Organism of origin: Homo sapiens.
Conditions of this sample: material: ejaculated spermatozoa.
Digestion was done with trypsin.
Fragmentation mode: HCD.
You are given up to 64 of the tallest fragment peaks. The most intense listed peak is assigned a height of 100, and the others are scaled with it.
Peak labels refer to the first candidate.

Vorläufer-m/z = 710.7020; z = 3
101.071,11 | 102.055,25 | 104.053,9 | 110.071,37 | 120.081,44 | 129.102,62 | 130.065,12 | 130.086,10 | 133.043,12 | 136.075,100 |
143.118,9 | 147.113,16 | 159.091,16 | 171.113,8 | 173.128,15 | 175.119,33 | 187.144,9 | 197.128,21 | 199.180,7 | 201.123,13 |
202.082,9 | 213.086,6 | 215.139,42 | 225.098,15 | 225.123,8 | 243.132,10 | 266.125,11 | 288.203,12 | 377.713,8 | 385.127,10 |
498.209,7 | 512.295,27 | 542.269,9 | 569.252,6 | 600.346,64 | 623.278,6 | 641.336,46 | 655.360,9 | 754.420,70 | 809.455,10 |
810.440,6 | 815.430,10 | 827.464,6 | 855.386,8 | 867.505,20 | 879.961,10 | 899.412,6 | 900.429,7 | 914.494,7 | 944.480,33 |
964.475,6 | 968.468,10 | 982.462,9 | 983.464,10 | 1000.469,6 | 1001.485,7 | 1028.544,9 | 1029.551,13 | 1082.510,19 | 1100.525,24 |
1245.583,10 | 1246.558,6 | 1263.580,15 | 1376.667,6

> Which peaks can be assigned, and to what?
y1 +R at 175.119 | y2 +L at 288.203 | y4 +SH at 512.295 | y5 +E at 641.336 | y6 +L at 754.420 | y6++ at 377.713 | y7 +L at 867.505 | y13++ at 815.430 | y14++ +E at 879.961 | y15++ +E at 944.480 | b2 +EL at 243.132 | b9 at 1100.525 | b10 +Y at 1263.580 | b11 +L at 1376.667 | b2-H2O at 225.123 | b7-H2O at 855.386 | b8-H2O at 968.468 | b9-H2O at 1082.510 | b10-H2O at 1245.583 | b10-NH3 at 1246.558 | a1 at 102.055 | a2 at 215.139 | int. SH at 225.098 | imm H at 110.071 | imm Y at 136.075

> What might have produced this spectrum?
ELEETRDLNYLLESHLR (0.99)

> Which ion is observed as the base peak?
You are looking at imm Y at m/z 136.075, which corresponds to the immonium ion of tyrosine.

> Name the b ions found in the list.
b2, b9, b10 and b11.

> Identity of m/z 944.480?
Ion: y15++. m/z: 944.480. Corresponds to the last 15 residues (EETRDLNYLLESHLR), charge 2+.

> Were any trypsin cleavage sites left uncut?
1 missed: after R6.